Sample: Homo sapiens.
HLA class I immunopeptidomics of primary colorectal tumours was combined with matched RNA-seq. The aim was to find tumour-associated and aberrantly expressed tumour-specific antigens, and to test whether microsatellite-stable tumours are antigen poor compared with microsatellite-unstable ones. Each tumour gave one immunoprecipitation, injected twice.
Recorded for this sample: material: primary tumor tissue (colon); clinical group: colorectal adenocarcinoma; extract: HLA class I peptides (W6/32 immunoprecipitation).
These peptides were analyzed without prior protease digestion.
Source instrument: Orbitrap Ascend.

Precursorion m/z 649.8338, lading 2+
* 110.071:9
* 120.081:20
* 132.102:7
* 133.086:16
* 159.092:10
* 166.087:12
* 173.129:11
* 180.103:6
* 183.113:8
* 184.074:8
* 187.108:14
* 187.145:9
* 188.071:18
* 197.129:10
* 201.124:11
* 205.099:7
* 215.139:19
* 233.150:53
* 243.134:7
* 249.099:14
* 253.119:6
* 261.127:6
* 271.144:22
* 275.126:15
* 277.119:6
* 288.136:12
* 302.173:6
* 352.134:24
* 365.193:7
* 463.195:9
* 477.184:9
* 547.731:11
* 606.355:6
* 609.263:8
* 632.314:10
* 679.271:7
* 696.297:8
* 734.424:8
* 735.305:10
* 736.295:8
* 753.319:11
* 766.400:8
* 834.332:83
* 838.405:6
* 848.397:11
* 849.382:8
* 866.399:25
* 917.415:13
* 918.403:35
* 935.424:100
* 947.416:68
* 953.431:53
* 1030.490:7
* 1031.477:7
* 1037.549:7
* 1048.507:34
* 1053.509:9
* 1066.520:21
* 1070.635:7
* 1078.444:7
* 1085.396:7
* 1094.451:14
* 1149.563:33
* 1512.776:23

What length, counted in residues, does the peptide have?
The peptide has 12 residues.

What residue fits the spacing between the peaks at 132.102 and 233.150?
Gap 101.048: threonine (T), residue mass 101.048.

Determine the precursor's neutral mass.
1297.653 Da [(m/z − 1.00728) × 2].

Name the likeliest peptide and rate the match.
QHVDESGLSLTL
Match probability: 0.99

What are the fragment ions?
935.424  b9-18
953.431  b9
233.150  y2
1048.507  b10-18
1149.563  b11-18
866.399  b8
1066.520  b10
215.139  y2-18
249.099  b2-17
173.129  internal-LS-28
848.397  b8-18
201.124  internal-LS
753.319  b7
735.305  b7-18
110.071  immonium H
463.195  b4-17
696.297  b6
849.382  b8-17
183.113  internal-LS-18
609.263  b5
736.295  b7-17
132.102  y1
365.193  b3
679.271  b6-17
302.173  internal-SLT
838.405  a8

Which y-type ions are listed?
y1 and y2.

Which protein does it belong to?
HAUS augmin-like complex subunit 4 (HAUS4, Q9H6D7), residues 49 to 60.